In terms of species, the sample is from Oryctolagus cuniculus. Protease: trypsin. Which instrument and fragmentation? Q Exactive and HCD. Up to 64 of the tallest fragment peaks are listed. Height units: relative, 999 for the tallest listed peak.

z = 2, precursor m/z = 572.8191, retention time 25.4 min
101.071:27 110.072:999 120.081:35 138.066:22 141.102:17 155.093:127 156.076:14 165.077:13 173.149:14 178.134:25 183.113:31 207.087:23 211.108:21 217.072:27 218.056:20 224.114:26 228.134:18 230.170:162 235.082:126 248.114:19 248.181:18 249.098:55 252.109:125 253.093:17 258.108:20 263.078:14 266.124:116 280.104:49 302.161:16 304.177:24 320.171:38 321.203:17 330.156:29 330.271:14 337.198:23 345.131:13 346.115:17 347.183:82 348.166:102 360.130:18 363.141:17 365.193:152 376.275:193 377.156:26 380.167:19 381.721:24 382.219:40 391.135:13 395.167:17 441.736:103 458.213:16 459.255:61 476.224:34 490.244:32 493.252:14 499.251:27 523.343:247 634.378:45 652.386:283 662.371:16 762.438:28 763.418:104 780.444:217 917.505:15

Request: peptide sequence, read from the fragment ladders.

From precursor m/z 572.8191 and charge 2+, the neutral mass comes to 1143.624 Da.

The y series is read from the C-terminus and starts from water plus a proton (19.018):
y1 376.275: +357.257 = K(+229.16)
y2 523.343: +147.068 = F
y3 652.386: +129.043 = E
y4 780.444: +128.058 = Q
y5 917.505: +137.061 = H
What is left from the last y ion to MH+: 227.13 = a gap that may be A + R, or L/I + N, or Q + V (this step gives no order)

The b ladder begins at 1.007 (a proton) and is read from the N-terminus:
b2 228.134: +227.127 = a gap that may be A + R, or L/I + N, or Q + V (this step gives no order)
b3 365.193: +137.059 = H
b4 493.252: +128.059 = Q
Last b -> MH+ - H2O (whole peptide): 633.37 = a gap of unknown composition

So far the sequence reads [227.127]HQEFK[TMT6plex], with masses in place of the unread parts.

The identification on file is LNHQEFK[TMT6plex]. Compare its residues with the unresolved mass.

227.127 Da is LN, whose residues add up to 227.127.
Whole peptide: calculated 1143.624 Da, measured 1143.624.

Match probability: 0.98
Explained peaks: 110.072 immonium H, 652.386 y3, 523.343 y2, 780.444 y4, 376.275 y1, 230.170 cleaved tag, 365.193 b3, 252.109 int. NH, 266.124 int. HQ, 763.418 y4-NH3, 348.166 b3-NH3, 347.183 b3-H2O, 459.255 y5++, 634.378 y3-H2O, 120.081 immonium F, 476.224 b4-NH3, 762.438 y4-H2O, 101.071 immonium Q, 224.114 int. NH-CO, 377.156 int. HQE-H2O, 381.721 y4-H2O++, 337.198 a3, 211.108 b2-NH3, 258.108 int. QE, 380.167 int. NHQ, 228.134 b2, 395.167 int. HQE, 917.505 y5, 493.252 b4